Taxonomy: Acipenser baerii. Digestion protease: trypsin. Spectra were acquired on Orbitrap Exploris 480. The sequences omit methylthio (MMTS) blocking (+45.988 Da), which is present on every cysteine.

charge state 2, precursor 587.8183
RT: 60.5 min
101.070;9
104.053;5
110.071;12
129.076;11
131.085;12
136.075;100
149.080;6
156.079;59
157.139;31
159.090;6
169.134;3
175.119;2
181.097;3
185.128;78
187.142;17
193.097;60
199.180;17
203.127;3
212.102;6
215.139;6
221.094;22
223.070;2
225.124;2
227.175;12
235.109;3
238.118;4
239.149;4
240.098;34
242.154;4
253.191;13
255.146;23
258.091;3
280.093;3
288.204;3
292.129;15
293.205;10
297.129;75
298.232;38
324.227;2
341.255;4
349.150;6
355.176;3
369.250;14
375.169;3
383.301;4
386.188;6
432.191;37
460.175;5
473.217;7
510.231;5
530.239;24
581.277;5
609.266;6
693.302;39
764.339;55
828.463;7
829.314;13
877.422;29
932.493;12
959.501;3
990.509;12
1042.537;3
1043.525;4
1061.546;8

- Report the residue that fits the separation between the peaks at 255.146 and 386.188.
  Between the peaks lies a gap of 131.042, matching methionine (M), for which the residue mass is 131.040.

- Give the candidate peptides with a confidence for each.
  IALLAYGSMVH
Confidence: almost certain

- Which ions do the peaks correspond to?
  156.079 y1, 255.146 y2, 386.188 y3, 473.217 y4, 530.239 y5, 693.302 y6, 764.339 y7, 877.422 y8, 990.509 y9, 1061.546 y10, 185.128 b2, 1043.525 y10-H2O, 193.097 int(YG-CO), 199.180 int(LL-CO), 221.094 int(YG), 227.175 int(LL), 235.109 int(AY), 292.129 int(AYG), 369.250 int(ALLA), 375.169 int(GSMV), 104.053 Imm-M, 110.071 Imm-H, 136.075 Imm-Y